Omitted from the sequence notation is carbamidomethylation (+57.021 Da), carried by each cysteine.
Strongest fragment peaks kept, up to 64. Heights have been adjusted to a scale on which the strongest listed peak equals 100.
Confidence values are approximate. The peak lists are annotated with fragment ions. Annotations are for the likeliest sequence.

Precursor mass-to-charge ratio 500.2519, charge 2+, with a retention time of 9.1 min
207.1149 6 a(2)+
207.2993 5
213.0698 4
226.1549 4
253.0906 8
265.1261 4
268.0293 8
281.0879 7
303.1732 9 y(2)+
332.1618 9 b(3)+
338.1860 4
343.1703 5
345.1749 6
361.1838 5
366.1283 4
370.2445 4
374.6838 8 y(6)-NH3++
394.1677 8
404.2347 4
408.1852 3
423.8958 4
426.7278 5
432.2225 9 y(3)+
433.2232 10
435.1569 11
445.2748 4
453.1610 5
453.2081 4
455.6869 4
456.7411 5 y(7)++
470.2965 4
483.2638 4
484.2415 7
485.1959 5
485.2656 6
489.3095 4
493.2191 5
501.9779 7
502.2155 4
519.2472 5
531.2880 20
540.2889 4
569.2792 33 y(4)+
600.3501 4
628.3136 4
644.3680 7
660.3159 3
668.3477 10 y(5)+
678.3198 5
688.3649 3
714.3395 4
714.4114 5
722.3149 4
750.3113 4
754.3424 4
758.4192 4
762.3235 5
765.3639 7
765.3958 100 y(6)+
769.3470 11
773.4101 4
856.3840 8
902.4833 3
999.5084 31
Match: SFPVHEQR
Conf.: 99%
Modifications: none | Elemental formula: C44H66N14O13 | Precursor mass error: -4.1 ppm | Intensity explained: 37% | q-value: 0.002 | Precursor neutral mass: 998.489 Da

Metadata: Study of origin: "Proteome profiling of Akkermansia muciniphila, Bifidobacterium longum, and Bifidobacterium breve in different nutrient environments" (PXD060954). Taxon: Akkermansia muciniphila ATCC BAA-835. Sample conditions: strain: ATCC BAA-835; treatment: monoculture; medium: BHI base medium; material: cell pellet; time: 24 h. Proteolytic enzyme: trypsin. Analysis was carried out on timsTOF Pro.